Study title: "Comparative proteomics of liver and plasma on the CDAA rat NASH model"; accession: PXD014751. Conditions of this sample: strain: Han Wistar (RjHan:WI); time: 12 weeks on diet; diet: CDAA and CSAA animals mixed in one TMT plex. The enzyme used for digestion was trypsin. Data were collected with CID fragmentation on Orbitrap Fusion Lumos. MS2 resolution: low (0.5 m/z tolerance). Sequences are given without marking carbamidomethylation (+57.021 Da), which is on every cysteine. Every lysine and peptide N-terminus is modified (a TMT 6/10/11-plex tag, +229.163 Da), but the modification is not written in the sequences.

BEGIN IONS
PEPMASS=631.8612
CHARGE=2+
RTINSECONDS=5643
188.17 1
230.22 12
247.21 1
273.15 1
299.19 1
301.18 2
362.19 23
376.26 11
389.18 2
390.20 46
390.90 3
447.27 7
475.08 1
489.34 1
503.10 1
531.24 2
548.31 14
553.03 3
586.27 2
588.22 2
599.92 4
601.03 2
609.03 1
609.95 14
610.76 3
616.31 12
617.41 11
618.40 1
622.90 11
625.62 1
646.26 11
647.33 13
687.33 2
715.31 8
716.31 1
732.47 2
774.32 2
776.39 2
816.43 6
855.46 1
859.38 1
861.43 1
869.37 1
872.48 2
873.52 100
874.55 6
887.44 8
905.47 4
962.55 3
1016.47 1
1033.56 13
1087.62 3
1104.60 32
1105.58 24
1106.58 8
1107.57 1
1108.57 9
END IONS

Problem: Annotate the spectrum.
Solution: 376.26 y1 | 447.27 y2 | 548.31 y3 | 647.33 y4 | 873.52 y6 | 390.20 b1 | 616.31 b3 | 715.31 b4 | 816.43 b5 | 887.44 b6 | 362.19 a1 | 687.33 a4 | 622.90 precursor-H2O++ | 716.31 b4 isotope | 874.55 y6 isotope

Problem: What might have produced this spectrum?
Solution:
* CPEVTAK (prob. 99%)

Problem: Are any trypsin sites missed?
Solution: It has none.

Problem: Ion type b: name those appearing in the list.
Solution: b1, b3, b4, b5 and b6.